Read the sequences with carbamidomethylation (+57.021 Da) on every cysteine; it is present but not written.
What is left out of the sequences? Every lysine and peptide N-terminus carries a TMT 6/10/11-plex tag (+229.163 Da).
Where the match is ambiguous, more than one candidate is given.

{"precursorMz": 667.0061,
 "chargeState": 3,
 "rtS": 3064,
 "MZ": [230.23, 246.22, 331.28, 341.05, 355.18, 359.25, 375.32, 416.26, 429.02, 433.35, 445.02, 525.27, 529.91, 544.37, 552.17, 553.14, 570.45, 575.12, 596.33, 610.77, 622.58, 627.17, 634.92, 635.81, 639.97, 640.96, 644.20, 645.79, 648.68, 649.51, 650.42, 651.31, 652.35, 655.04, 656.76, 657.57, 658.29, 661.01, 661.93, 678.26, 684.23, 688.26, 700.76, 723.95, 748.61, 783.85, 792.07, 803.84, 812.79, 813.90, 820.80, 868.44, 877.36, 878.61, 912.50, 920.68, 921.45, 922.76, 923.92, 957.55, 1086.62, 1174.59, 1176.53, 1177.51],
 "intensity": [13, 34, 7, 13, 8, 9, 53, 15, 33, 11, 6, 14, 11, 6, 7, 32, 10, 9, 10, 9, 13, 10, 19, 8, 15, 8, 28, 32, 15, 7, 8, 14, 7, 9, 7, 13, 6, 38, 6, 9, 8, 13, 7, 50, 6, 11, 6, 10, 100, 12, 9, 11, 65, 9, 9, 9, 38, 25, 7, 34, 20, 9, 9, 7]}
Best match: EGHN[+0.9840]SWGKPGDEAR
P(correct): 95%
Mods: deamidation on N4; Formula: C80[13C]8H133N23[15N]2O28; Explained intensity: 49%; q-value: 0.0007; Protein match: Hyaluronan/mRNA-binding protein domain-containing protein (PAPYR_10430, A0ABQ8U5Z8); Protein's organism: Paratrimastix pyriformis; Order taken from the database: N4-W6, G7-K8, P9-D11, A13-R14
Annotation: 246.22 = y2, 331.28 = a1, 359.25 = b1, 375.32 = y3, 416.26 = b2, 525.27 = a3, 529.91 = y8++, 553.14 = b3, 644.20 = y6, 650.42 = b4-H2O, 651.31 = b4-NH3, 652.35 = b4-NH3 M+1, 657.57 = y10-H2O++, 661.01 = precursor-H2O+++, 678.26 = b8++, 723.95 = y11++, 812.79 = b11++, 820.80 = y13++, 868.44 = b12-H2O++, 877.36 = b12++

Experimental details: Organism of origin: Paratrimastix pyriformis. Sample details: material: cells; tmt channels: differential centrifugation subcellular fractions (LOPIT). The digestion used trypsin. Which instrument and fragmentation? Orbitrap Fusion and CID. The fragment scans are low resolution (about ±0.5 m/z).